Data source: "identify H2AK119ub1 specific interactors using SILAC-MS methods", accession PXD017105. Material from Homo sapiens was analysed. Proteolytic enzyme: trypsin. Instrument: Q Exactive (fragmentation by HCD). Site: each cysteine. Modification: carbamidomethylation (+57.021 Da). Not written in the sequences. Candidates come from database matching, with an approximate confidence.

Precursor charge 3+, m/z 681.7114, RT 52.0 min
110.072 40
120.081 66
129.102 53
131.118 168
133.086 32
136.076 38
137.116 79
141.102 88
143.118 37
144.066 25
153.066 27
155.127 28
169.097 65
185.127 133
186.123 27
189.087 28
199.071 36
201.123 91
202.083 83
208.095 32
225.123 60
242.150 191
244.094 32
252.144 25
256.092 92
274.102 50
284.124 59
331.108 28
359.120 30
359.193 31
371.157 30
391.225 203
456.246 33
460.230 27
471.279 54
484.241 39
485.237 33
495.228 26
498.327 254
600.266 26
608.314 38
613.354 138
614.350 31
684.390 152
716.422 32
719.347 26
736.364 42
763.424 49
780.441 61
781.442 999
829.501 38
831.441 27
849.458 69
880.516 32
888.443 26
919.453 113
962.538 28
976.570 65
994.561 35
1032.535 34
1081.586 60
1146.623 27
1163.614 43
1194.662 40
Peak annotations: y1 (185.127); y4 (498.327); y5 (613.354); y6 (684.390); y7 (781.442); y7²⁺ (391.225); y8 (880.516); y9 (994.561); y10 (1081.586); y11 (1194.662); b2 (242.150); b4 (485.237); b5 (600.266); b6 (736.364); b7 (849.458); b8 (962.538); b10 (1163.614); y7-H2O (763.424); b2-NH3 (225.123); b6-NH3 (719.347); b7-H2O (831.441); b9-NH3 (1032.535); int. PA-CO (141.102); int. PA (169.097); int. IS (201.123); int. SN (202.083); int. NE (244.094); int. DK[Label:13C(6)15N(2)] (252.144); int. ADS-H2O (256.092); int. ADS (274.102); int. PAD (284.124); int. NED (359.120); int. PADS (371.157); int. PADSL (484.241); int. NEDK[Label:13C(6)15N(2)] (495.228)
Proposed peptide: LQNEDK[Label:13C(6)15N(2)]IISNVPADSLIR[Label:13C(6)15N(4)]
Match probability: 0.99
Molecular formula: C75[13C]12H149N19[15N]6O30 | Calculated monoisotopic mass: 2042.1127 Da | Cleavages seen: 13 of 17 | Taxon: Homo sapiens | Observed mass: 2042.112 Da